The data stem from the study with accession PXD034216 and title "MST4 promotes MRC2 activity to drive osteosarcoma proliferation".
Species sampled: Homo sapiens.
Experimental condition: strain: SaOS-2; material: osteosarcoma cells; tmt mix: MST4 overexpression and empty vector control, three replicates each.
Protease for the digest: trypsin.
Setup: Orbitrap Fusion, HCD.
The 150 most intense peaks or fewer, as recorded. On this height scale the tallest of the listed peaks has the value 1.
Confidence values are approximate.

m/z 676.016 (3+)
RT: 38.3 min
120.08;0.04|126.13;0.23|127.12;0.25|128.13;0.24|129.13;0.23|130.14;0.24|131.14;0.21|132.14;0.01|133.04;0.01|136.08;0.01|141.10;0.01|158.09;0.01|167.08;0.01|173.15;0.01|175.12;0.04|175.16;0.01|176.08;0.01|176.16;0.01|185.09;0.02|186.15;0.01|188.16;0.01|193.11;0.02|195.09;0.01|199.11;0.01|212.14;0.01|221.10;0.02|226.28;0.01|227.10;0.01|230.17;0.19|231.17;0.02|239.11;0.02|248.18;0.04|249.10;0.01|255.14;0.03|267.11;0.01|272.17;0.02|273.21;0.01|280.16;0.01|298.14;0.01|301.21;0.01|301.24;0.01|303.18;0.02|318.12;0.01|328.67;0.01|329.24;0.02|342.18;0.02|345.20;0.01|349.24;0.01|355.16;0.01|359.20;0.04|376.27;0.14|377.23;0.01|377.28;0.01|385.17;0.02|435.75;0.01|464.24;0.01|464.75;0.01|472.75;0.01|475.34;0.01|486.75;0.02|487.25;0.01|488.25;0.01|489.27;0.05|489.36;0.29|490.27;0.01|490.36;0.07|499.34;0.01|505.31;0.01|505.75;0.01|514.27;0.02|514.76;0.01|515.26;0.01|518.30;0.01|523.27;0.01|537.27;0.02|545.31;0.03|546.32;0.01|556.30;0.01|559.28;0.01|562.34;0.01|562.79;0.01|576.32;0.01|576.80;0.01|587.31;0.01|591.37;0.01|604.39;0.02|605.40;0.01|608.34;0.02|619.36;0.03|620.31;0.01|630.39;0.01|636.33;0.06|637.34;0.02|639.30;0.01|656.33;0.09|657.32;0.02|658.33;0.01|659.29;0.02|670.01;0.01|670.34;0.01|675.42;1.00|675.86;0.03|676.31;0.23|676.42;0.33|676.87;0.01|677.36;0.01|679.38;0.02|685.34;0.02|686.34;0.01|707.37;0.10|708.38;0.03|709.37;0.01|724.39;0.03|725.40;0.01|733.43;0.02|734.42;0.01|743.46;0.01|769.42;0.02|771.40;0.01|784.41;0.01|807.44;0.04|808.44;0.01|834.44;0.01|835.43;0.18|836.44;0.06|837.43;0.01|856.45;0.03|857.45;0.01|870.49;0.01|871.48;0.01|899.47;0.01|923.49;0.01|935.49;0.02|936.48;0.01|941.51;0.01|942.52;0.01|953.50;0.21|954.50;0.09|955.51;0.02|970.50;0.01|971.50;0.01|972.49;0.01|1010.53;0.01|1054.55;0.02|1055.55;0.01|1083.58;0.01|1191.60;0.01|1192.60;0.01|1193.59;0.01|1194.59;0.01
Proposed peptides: {"(+229.16)-VC(+57.02)FAQHTPSLPAESPR": "99%"}
Chemical formula: C86[13C]4H141N24[15N]O26S; Matched intensity: 52%; Bonds covered: 14 of 15; Source protein: H(+)/Cl(-) exchange transporter 3 (CLCN3, P51790); Taxon: Homo sapiens
Marked peaks: 120.08 F immonium | 126.13 reporter ion | 127.12 reporter ion | 128.13 reporter ion | 129.13 reporter ion | 130.14 reporter ion | 131.14 reporter ion | 132.14 reporter ion 13C | 133.04 C(cam) immonium | 158.09 y1-NH3 | 167.08 internal-PS-H2O | 175.12 y1 | 185.09 internal-PS | 199.11 internal-TP | 221.10 internal-HT-H2O | 230.17 intact tag | 231.17 intact tag 13C | 239.11 internal-HT | 255.14 y2-NH3 | 272.17 y2 | 298.14 internal-PAE | 301.24 a1 | 328.67 y6++ | 329.24 b1 | 342.18 y3-NH3 | 359.20 y3 | 385.17 internal-PAES | 464.24 y13+++ | 486.75 b6++ | 487.25 b6++ 13C | 489.27 b2 | 490.27 b2 13C | 537.27 b7++ | 559.28 y5 | 587.31 y11-H2O++ | 608.34 a3 | 620.31 b9-H2O++ | 636.33 b3 | 637.34 b3 13C | 639.30 y6-NH3 | 656.33 y6 | 670.01 precursor-H2O+++ | 670.34 precursor-H2O+++ 13C | 679.38 a4 | 707.37 b4 | 708.38 b4 13C | 769.42 y7 | 807.44 a5 | 808.44 a5 13C | 835.43 b5 | 836.44 b5 13C | 837.43 b5 13C2 | 856.45 y8 | 857.45 y8 13C | 935.49 y9-H2O | 936.48 y9-NH3 | 953.50 y9 | 954.50 y9 13C | 955.51 y9 13C2 | 972.49 b6 | 1054.55 y10 | 1055.55 y10 13C | 1191.60 y11 | 1192.60 y11 13C